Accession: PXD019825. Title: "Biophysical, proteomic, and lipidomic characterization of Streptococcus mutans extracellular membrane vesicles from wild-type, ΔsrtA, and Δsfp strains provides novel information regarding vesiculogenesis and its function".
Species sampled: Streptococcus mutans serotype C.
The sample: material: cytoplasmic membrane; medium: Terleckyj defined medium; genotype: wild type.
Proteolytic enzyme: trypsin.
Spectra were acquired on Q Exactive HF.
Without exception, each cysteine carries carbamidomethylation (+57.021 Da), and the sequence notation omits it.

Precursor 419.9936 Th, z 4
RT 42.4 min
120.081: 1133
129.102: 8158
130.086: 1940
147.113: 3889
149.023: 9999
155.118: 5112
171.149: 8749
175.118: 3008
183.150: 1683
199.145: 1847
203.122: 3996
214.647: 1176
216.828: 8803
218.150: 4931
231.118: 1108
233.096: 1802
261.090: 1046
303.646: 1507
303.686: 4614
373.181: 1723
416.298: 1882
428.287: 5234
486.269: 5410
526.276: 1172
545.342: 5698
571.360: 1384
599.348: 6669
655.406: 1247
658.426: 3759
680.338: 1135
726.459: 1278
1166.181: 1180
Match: VVMELKNHALNPIAK
ID confidence: 0.90
Next best: none
Modified residues: none; Chemical formula: C75H129N21O20S; Monoisotopic mass: 1675.9443 Da; Precursor mass error: +0.6 ppm; Protein's organism: Streptococcus mutans; Residues the ladder does not order: M3-H8, L10-N11, P12-I13
Identified fragments: y1 = 147.11, y2 = 218.15, y4 = 428.29, y4^2+ = 214.65, y6 = 655.41, y7 = 726.46, b2 = 199.15, y1-18 = 129.10, y1-17 = 130.09, a2 = 171.15